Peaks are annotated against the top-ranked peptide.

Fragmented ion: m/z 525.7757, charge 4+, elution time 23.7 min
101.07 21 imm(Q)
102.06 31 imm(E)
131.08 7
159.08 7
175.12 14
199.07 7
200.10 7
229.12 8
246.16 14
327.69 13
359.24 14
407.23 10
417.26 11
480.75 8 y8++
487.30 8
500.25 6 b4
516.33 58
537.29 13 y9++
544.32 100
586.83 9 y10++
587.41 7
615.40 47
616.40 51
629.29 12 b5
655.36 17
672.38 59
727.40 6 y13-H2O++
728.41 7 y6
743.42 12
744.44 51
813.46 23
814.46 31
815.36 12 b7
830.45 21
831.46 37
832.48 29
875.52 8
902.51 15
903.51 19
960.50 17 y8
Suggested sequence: RDVEEADLVLTMTQSHKK
Estimated confidence: 0.90
PTMs: none
Monoisotopic mass: 2099.0681 Da
Cleavages seen: 7 of 17
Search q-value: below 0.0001
From protein: Protein-tyrosine phosphatase (SAMN02745219_02052, A0A1M6HMX2)
Residues: 77-94
Order not shown by the fragments: R1-E4, A6-D7, T11-M12, T13-K18

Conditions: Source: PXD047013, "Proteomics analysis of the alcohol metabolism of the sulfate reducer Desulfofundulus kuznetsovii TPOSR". organism=Desulfofundulus sp. TPOSR. Sample details: strain: TPOSR (DSM 110707); genome: GCF_011393055.1; material: cells; treatment: lactate (20 mM) as electron donor; time: mid-exponential phase. Digestion: trypsin. Data were collected with HCD fragmentation on Orbitrap Exploris 480.